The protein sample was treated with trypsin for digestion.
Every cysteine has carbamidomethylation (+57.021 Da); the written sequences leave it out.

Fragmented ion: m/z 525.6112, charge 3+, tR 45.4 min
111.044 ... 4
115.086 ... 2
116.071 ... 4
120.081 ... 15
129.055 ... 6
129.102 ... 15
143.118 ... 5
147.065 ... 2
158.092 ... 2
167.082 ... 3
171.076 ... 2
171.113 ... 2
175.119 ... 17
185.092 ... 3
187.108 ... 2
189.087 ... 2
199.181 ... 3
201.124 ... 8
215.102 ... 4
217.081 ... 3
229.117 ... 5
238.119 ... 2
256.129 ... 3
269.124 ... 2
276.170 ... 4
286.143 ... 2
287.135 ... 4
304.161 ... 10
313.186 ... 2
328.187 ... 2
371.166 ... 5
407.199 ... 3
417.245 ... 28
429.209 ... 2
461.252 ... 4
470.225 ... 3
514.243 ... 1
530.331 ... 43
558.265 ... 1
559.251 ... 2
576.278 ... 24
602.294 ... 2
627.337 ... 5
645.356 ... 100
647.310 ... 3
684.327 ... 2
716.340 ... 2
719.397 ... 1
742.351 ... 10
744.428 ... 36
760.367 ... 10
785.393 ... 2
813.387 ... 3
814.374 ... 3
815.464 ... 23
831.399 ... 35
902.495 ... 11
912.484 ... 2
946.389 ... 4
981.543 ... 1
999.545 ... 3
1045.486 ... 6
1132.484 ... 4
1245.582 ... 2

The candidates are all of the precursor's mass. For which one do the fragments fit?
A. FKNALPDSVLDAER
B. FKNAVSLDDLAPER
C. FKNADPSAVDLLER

C, i.e. FKNADPSAVDLLER.

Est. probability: 95%
Close rivals: KFNADPSAVDLLER, 5%
Fragment ions (best match): 120.081 immonium F, 143.118 int AV-CO, 158.092 y1-NH3, 167.082 int PS-H2O, 171.113 int AV, 175.119 y1, 185.092 int PS, 187.108 int VD-CO, 201.124 int DL-CO, 215.102 int VD, 229.117 int DL, 238.119 int PSA-H2O, 256.129 int PSA, 276.170 b2, 287.135 y2-NH3, 304.161 y2, 328.187 int VDL, 407.199 b8-H2O++, 417.245 y3, 429.209 int KNAD, 461.252 b4, 470.225 int PSAVD, 514.243 b10-H2O++, 530.331 y4, 558.265 b5-H2O, 559.251 b5-NH3, 576.278 b5, 645.356 y5, 742.351 b7-H2O, 744.428 y6, 760.367 b7, 813.387 b8-H2O, 814.374 b8-NH3, 815.464 y7, 831.399 b8, 902.495 y8, 981.543 y9-H2O, 999.545 y9, 1045.486 b10